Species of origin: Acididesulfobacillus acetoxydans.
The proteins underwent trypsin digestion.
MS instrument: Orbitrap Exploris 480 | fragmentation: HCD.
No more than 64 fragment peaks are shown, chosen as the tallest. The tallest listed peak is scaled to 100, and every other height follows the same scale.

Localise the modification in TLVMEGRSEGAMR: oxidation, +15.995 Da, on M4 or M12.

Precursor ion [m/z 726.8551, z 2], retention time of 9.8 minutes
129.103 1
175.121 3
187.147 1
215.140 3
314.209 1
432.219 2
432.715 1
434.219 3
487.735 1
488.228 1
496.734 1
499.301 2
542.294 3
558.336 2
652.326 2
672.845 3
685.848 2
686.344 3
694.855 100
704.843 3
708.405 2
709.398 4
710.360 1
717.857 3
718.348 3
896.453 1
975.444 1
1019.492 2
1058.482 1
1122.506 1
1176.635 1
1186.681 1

The site turns out to be M4: TLVM[+15.9949]EGRSEGAMR. With the modification on M4 there is a fit to y8^2 at 432.219, y4 at 434.219 and b9 at 1019.492; with it on M12 there is not.

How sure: almost certain
Interpreted peaks: 175.121 = y1, 187.147 = a2, 215.140 = b2, 314.209 = b3, 432.219 = y8^2, 434.219 = y4, 487.735 = y9-18^2, 488.228 = y9-17^2, 496.734 = y9^2, 694.855 = precursor-64^2, 717.857 = precursor-18^2, 718.348 = precursor-17^2, 975.444 = y9-17, 1019.492 = b9, 1058.482 = b10-18